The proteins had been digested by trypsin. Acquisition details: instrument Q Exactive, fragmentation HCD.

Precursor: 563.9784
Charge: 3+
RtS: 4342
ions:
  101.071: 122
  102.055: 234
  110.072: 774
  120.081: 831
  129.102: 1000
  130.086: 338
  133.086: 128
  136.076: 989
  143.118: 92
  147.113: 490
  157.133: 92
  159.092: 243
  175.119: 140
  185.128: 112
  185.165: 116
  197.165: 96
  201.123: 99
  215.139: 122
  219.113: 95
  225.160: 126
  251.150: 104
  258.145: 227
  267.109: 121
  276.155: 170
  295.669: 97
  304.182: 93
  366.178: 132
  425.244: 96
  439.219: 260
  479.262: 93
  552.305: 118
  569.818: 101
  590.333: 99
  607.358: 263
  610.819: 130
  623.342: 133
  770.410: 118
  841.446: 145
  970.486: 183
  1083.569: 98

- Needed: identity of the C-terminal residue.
  The residue is lysine (K).

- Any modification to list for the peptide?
  None.

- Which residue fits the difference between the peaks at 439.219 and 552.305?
  The gap is 113.086, which matches leucine or isoleucine (L/I), residue mass 113.084.

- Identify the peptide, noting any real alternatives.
  KLVEHLEAFALYEK, almost certain, 99%

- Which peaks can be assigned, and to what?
  102.06 -> Imm-E; 110.07 -> Imm-H; 120.08 -> Imm-F; 129.10 -> y1-H2O+; 130.09 -> y1-NH3+; 136.08 -> Imm-Y; 147.11 -> y1+; 157.13 -> internal AL-CO; 185.13 -> internal AL; 219.11 -> internal AF; 225.16 -> b2-NH3+; 251.15 -> internal HL; 258.15 -> y2-H2O+; 267.11 -> internal EH; 276.16 -> y2+; 295.67 -> b5-NH3++; 304.18 -> b5++; 366.18 -> internal VEH; 425.24 -> b7++; 439.22 -> y3+; 479.26 -> internal LVEH; 552.31 -> y4+; 569.82 -> b10++; 590.33 -> b5-NH3+; 607.36 -> b5+; 610.82 -> y10++; 623.34 -> y5+; 770.41 -> y6+; 841.45 -> y7+; 970.49 -> y8+; 1083.57 -> y9+